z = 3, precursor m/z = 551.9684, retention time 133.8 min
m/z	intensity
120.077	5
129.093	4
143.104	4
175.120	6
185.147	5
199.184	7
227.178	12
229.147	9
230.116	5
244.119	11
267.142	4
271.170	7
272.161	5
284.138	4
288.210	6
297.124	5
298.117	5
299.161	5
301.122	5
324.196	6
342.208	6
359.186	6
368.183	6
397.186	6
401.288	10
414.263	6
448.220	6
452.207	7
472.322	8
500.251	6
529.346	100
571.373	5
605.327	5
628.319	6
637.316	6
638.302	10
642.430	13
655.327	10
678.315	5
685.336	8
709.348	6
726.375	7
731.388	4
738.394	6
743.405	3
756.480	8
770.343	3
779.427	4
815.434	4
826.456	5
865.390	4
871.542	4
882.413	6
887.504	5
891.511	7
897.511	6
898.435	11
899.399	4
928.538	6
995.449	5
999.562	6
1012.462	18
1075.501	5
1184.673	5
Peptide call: LLDQGQAGDNAGLLLR (confidence 0.99)
Formula: C70H120N22O24 | Calculated monoisotopic mass: 1652.8846 Da | Error: -0.7 ppm | Explained intensity: 28% | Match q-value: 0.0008 | Order taken from the database: Q4-Q6, G8-D9, A11-L13
Peak annotations: 175.120 y1+; 401.288 y3+; 642.430 y6+; 756.480 y7+; 928.538 y9+; 999.562 y10+; 227.178 b2+; 342.208 b3+; 726.375 b7+; 898.435 b9+; 1012.462 b10+; 324.196 b3-H2O+; 638.302 b6-NH3+; 709.348 b7-NH3+; 995.449 b10-NH3+; 199.184 a2+

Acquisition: Protein digestion was performed with trypsin. The peptides were measured on TripleTOF 5600.